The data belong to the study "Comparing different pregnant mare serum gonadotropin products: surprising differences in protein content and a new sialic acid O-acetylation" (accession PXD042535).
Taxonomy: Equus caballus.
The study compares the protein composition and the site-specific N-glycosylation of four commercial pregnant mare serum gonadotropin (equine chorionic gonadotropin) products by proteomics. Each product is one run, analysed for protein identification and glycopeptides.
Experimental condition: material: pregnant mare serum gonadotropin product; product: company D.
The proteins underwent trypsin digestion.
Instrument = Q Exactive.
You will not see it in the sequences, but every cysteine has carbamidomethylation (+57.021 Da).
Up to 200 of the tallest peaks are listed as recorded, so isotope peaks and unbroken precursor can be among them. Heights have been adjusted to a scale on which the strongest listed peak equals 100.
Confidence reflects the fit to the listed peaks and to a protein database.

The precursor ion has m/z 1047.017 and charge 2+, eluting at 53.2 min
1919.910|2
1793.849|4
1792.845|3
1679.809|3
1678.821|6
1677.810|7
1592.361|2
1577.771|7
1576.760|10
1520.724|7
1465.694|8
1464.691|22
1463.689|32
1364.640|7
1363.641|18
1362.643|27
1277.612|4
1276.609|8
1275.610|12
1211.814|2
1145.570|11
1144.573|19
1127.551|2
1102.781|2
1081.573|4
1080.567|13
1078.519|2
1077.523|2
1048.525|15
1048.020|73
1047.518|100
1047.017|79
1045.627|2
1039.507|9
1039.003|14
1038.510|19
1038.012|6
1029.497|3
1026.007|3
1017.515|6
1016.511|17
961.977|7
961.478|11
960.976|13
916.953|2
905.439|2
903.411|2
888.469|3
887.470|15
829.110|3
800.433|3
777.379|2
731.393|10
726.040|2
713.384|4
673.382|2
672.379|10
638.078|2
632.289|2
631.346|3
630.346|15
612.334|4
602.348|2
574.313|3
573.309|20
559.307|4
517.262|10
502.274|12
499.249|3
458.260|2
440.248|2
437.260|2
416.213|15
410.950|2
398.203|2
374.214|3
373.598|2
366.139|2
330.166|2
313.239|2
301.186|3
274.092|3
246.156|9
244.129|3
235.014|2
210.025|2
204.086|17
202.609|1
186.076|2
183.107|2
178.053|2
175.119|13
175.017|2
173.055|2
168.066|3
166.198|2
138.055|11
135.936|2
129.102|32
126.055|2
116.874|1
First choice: TAKDTLTSMQESQVAQQAR - near certain
PTMs: none | Calculated mass: 2092.0219 Da | Protein match: Apolipoprotein C-III (APOC3, P0DN28)
Fragment annotation:
* 175.119 = y1
* 246.156 = y2
* 374.214 = y3
* 502.274 = y4
* 573.309 = y5
* 672.379 = y6
* 800.433 = y7
* 887.470 = y8
* 1016.511 = y9
* 1144.573 = y10
* 1275.610 = y11
* 1362.643 = y12
* 1463.689 = y13
* 1576.760 = y14
* 1677.810 = y15
* 1792.845 = y16
* 960.976 = y17 2+
* 301.186 = b3
* 416.213 = b4
* 517.262 = b5
* 630.346 = b6
* 731.393 = b7
* 1077.523 = b10
* 1520.724 = b14
* 1127.551 = y10-NH3
* 398.203 = b4-H2O
* 499.249 = b5-H2O
* 612.334 = b6-H2O
* 713.384 = b7-H2O
* 602.348 = a6
* 1038.012 = parent-H2O 2+
* 1038.510 = parent-NH3 2+
* 1047.017 = parent 2+
* 244.129 = internal KD
* 330.166 = internal DTL
* 458.260 = internal KDTL
* 574.313 = y5 isotope
* 631.346 = b6 isotope
* 673.382 = y6 isotope
* 888.469 = y8 isotope
* 961.478 = y17 2+ isotope
* 961.977 = y17 2+ 2nd isotope
* 1017.515 = y9 isotope
* 1039.003 = parent-NH3 2+ isotope
* 1039.507 = parent-NH3 2+ 2nd isotope
* 1047.518 = parent 2+ isotope
* 1048.020 = parent 2+ 2nd isotope
* 1048.525 = parent 2+ 3rd isotope
* 1078.519 = b10 isotope
* 1145.570 = y10 isotope
* 1276.609 = y11 isotope
* 1277.612 = y11 2nd isotope
* 1363.641 = y12 isotope
* 1364.640 = y12 2nd isotope
* 1464.691 = y13 isotope
* 1465.694 = y13 2nd isotope
* 1577.771 = y14 isotope
* 1678.821 = y15 isotope
* 1793.849 = y16 isotope